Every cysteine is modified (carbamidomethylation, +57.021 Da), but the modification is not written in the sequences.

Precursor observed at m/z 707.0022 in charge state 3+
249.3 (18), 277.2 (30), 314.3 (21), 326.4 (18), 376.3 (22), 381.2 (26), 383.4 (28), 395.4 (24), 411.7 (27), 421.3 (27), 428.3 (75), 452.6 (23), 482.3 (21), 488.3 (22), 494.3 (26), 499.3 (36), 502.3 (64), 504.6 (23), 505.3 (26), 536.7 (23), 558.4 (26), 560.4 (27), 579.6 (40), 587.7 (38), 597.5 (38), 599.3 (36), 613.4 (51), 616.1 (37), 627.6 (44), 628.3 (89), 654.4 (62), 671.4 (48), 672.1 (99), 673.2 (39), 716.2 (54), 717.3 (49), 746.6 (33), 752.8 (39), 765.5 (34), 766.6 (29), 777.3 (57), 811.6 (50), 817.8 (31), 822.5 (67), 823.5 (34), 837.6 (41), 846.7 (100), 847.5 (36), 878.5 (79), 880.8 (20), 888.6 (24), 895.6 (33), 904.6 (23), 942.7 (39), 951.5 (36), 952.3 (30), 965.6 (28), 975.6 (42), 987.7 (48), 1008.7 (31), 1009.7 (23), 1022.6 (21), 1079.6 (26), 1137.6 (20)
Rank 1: [Formyl]-ASGDKETPPAEGEGHEAPIAK - favoured, 70% or AS[Formyl]GDKETPPAEGEGHEAPIAK - outside chance, 15%
The fragments leave the site open.
Taxon: Homo sapiens; Observed mass: 2117.985 Da
Fragment matches (top candidate): 314.3 -> y3-17, 383.4 -> y7(2+), 411.7 -> y8(2+), 428.3 -> y4, 499.3 -> y5, 502.3 -> y15(3+), 560.4 -> y11-18(2+), 587.7 -> y17(3+), 628.3 -> y6, 746.6 -> b15(2+), 752.8 -> y15(2+), 765.5 -> y7, 822.5 -> y8, 823.5 -> y8 13C, 846.7 -> b17(2+), 880.8 -> y17(2+), 951.5 -> y9, 1137.6 -> y11

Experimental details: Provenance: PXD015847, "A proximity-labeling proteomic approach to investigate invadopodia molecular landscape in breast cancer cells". Source species: Homo sapiens. Sample details: strain: MDA-MB-231; material: cells; extract: avidin pulldown of biotinylated proteins. The digestion used trypsin. Mass spectrometer: LTQ Orbitrap Velos. MS2 resolution: low (0.5 m/z tolerance).